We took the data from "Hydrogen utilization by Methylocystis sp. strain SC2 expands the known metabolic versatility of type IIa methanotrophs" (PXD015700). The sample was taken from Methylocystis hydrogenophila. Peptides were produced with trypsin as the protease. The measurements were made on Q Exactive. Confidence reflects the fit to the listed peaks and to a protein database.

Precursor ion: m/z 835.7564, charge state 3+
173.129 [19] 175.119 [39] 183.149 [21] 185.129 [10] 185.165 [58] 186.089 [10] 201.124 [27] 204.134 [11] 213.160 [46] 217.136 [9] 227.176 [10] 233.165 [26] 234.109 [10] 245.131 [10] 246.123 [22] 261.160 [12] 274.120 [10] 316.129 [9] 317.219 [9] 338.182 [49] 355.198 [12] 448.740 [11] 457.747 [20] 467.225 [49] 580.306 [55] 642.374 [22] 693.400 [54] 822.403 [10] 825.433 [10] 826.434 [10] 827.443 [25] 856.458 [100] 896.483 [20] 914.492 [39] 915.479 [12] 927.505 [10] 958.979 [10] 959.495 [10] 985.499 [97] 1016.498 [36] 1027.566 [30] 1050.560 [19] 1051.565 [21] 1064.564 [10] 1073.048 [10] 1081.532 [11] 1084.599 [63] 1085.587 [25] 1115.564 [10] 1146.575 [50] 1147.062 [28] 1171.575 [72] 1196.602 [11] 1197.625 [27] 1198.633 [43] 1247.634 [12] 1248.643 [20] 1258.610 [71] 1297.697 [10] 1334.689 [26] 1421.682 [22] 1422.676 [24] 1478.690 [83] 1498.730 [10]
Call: no confident match